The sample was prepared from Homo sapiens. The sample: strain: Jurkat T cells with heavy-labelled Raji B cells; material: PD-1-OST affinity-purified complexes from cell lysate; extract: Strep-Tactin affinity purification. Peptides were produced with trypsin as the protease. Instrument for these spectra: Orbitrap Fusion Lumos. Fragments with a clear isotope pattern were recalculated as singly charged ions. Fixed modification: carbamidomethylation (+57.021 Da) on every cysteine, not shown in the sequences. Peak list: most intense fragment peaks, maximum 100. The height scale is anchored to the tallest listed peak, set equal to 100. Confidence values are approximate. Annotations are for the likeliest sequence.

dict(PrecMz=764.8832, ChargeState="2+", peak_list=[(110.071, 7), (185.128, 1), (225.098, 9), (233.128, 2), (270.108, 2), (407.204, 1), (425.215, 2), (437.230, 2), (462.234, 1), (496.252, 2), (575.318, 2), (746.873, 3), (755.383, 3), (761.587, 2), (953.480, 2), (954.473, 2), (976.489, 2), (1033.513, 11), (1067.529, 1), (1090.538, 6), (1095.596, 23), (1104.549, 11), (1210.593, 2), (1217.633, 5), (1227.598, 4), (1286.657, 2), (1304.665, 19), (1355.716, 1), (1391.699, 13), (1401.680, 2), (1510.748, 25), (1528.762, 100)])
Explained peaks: 1528.762 precursor, 1304.665 y11, 1391.699 y12, 1033.513 y8, 1104.549 y9, 225.098 b2, 110.071 H immonium, 1217.633 y10, 425.215 b4, 496.252 b5, 976.489 y7, 1286.657 y11-H2O, 575.318 y4, 407.204 b4-H2O, 462.234 y3, 185.128 y1, 1067.529 b10
Leading candidate: HSSLAGCQIINYR(+10) (99%)
Monoisotopic mass: 1527.7492 Da; Mass error: +1.8 ppm; Explained intensity: 70%; Backbone bonds with an ion: 9 of 12; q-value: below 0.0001; Source protein: Clathrin heavy chain 1 (CLTC, Q00610); Taxon: Homo sapiens; Observed mass: 1527.752 Da; Residues the ladder does not order: C7-I9, N11-Y12